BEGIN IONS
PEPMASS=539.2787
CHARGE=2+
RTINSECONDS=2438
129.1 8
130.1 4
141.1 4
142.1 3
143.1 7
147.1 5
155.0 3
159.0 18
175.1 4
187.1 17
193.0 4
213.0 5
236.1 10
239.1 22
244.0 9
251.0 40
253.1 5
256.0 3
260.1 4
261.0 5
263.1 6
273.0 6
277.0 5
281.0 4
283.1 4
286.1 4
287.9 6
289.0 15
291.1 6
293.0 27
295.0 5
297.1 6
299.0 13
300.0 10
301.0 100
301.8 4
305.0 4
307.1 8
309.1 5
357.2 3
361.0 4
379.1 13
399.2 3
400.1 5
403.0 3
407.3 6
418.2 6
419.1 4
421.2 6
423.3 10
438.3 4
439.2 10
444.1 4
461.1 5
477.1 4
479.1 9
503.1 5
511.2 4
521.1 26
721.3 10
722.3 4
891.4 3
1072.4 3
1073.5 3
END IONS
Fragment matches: a2 159.0; b2 187.1; y7 721.3; b3 244.0; y1-H2O 129.1; y4 418.2; y1 147.1; y4-H2O 400.1; b5 444.1; y7 M+1 722.3; y2 260.1; b4 357.2; y9 891.4
First choice: DAGLSTDGTIK [very likely]
Elemental formula: C44H76N12O19 | Theoretical neutral mass: 1076.5350 Da | Protein match: Uncharacterized protein ORF79 (ORF79, F1D1A1) | Protein positions: 14-24 | Neutral mass: 1076.543 Da | Order not fixed by the main ion series: D1-A2, T6-D7, G8-T9

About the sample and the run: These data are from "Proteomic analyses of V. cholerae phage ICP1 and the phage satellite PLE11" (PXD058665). Species listed for the study: Vibrio cholerae O1 biovar El Tor str. N16961 and Vibrio phage ICP1_2006_E. Sample details: strain: ICP1_2006_Dha_E deltaCRISPR deltacas2-3; material: purified ICP1 virions; genotype: PLE-negative host; treatment: infection with ICP1_2006_Dha_E deltaCRISPR deltacas2-3 at MOI 2.5. Enzyme used for proteolysis: trypsin. The spectra come from Orbitrap Fusion Lumos, and fragmentation was by HCD. Low-resolution MS/MS; allow 0.5 m/z on fragment masses.